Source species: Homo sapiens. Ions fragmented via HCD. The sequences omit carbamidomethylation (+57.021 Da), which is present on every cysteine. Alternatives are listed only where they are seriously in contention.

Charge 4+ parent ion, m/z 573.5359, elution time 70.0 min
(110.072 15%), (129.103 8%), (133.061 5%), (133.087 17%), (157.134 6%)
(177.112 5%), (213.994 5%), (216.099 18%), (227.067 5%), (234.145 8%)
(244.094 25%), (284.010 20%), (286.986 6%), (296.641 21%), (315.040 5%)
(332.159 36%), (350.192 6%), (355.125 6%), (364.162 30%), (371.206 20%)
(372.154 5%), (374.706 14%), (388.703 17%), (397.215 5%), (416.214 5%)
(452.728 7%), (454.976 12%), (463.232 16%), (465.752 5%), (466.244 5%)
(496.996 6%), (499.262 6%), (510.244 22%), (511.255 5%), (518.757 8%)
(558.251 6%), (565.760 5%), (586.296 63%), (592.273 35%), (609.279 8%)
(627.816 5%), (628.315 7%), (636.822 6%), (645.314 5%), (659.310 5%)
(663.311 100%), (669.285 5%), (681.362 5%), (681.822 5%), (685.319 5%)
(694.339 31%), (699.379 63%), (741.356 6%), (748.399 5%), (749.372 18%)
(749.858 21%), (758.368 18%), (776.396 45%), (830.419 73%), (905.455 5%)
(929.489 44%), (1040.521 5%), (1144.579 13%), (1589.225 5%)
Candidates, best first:
1) PEHVEALQDQSQVMLSQHSK (99%)
Chemical formula: C96H155N29O34S
Theoretical neutral mass: 2290.1012 Da
Backbone bonds with an ion: 15 of 19
Residues the ladder does not order: P1-H3, S11-Q12, S19-K20
Matched peaks:
(110.072 15%) <imm. H>, (129.103 8%) <y(1)-18>, (133.061 5%) <?>, (133.087 17%) <?>, (157.134 6%) <?>
(177.112 5%) <?>, (213.994 5%) <?>, (216.099 18%) <int. QS>, (227.067 5%) <?>, (234.145 8%) <y(2)>
(244.094 25%) <int. QD>, (284.010 20%) <?>, (286.986 6%) <?>, (296.641 21%) <b(5)^2>, (315.040 5%) <?>
(332.159 36%) <b(6)^2>, (350.192 6%) <y(6)^2>, (355.125 6%) <?>, (364.162 30%) <b(3)>, (371.206 20%) <y(3)>
(372.154 5%) <int. QDQ>, (374.706 14%) <?>, (388.703 17%) <b(7)^2>, (397.215 5%) <?>, (416.214 5%) <?>
(452.728 7%) <b(8)^2>, (454.976 12%) <?>, (463.232 16%) <b(4)>, (465.752 5%) <?>, (466.244 5%) <int. LSQH>
(496.996 6%) <?>, (499.262 6%) <y(4)>, (510.244 22%) <b(9)^2>, (511.255 5%) <?>, (518.757 8%) <?>
(558.251 6%) <?>, (565.760 5%) <b(10)-17^2>, (586.296 63%) <y(5)>, (592.273 35%) <b(5)>, (609.279 8%) <b(11)-17^2>
(627.816 5%) <y(11)-18^2>, (628.315 7%) <y(11)-17^2>, (636.822 6%) <y(11)^2>, (645.314 5%) <?>, (659.310 5%) <?>
(663.311 100%) <b(6)>, (669.285 5%) <?>, (681.362 5%) <?>, (681.822 5%) <b(12)^2>, (685.319 5%) <?>
(694.339 31%) <y(12)^2>, (699.379 63%) <y(6)>, (741.356 6%) <?>, (748.399 5%) <a(7)>, (749.372 18%) <?>
(749.858 21%) <y(13)-17^2>, (758.368 18%) <y(13)^2>, (776.396 45%) <b(7)>, (830.419 73%) <y(7)>, (905.455 5%) <?>
(929.489 44%) <y(8)>, (1040.521 5%) <y(9)-17>, (1144.579 13%) <y(10)>, (1589.225 5%) <?>